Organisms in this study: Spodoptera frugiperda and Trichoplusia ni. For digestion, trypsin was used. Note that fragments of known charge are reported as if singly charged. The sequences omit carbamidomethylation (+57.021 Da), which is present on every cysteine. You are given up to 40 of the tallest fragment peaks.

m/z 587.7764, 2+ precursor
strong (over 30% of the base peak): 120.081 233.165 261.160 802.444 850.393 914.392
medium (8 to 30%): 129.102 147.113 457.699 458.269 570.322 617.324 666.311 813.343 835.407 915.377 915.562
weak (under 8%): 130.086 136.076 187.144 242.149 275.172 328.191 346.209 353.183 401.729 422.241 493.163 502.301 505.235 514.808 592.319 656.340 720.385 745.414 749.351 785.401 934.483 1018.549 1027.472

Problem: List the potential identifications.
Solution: FLTM[+15.9949]DEFQK (99%)

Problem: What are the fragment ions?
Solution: 233.165 -> a2+, 120.081 -> imm(F), 914.392 -> y7+, 850.393 -> y7-CH4SO+, 261.160 -> b2+, 129.102 -> y1-H2O+, 666.311 -> y5+, 147.113 -> y1+, 813.343 -> y6+, 457.699 -> y7++, 422.241 -> y3+, 1027.472 -> y8+, 130.086 -> y1-NH3+, 505.235 -> y8-H2O++, 493.163 -> int. TM[+15.9949]DE, 749.351 -> y6-CH4SO+, 275.172 -> y2+

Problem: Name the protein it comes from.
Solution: Inositol 1,4,5-trisphosphate receptor (LOC113498357, A0A7E5W0L4, Trichoplusia ni), residues 249 to 257.

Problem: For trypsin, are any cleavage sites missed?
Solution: Missed cleavages: none.